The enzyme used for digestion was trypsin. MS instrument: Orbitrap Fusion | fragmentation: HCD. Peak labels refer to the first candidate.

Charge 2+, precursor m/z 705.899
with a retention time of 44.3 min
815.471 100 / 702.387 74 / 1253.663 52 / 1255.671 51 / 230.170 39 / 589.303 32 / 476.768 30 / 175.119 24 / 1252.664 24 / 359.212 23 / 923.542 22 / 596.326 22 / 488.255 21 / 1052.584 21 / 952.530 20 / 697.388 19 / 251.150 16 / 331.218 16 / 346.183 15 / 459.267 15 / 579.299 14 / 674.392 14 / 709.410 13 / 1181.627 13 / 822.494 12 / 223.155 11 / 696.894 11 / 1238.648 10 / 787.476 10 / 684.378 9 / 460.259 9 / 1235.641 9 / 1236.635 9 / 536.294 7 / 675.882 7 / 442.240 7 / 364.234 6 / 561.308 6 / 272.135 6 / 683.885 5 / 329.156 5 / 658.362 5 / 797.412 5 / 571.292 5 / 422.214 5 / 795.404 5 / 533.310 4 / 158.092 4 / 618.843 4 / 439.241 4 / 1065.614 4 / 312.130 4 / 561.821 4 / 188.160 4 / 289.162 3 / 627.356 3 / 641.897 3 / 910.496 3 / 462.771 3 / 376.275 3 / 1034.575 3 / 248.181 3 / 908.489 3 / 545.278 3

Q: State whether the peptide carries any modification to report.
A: Affirmative: a TMT 6/10/11-plex tag on the N-terminus.

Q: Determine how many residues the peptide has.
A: Peptide length = 10 residues.

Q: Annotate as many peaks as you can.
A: 158.092 is y1-NH3 | 175.119 is y1 | 223.155 is internal IH-CO | 230.170 is whole tag | 251.150 is internal IH | 272.135 is y2-NH3 | 289.162 is y2 | 329.156 is y3-NH3 | 331.218 is a1 | 346.183 is y3 | 359.212 is b1 | 364.234 is internal LIH | 422.214 is internal HIGN | 442.240 is y4-NH3 | 459.267 is y4 | 460.259 is a2 | 476.768 is b6^2 | 488.255 is b2 | 533.310 is b7^2 | 561.308 is a3 | 561.821 is b8^2 | 571.292 is b3-H2O | 579.299 is y5-NH3 | 589.303 is b3 | 596.326 is y5 | 618.843 is b9^2 | 674.392 is a4 | 684.378 is b4-H2O | 696.894 is p-H2O^2 | 697.388 is p-NH3^2 | 702.387 is b4 | 709.410 is y6 | 787.476 is a5 | 815.471 is b5 | 822.494 is y7 | 923.542 is y8 | 952.530 is b6 | 1034.575 is y9-H2O | 1052.584 is y9 | 1065.614 is b7

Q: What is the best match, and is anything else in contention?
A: [TMT6plex]-EETLIHIGNR (0.99)

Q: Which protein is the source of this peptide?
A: 2-oxoglutarate dehydrogenase, mitochondrial (Ogdh1, A8JNU6), residues 602 to 611.

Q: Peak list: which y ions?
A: y1, y2, y3, y4, y5, y6, y7, y8 and y9.

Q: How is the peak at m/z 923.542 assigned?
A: The ion observed at m/z 923.542 is y8. It represents the last 8 residues (TLIHIGNR), charge 1+.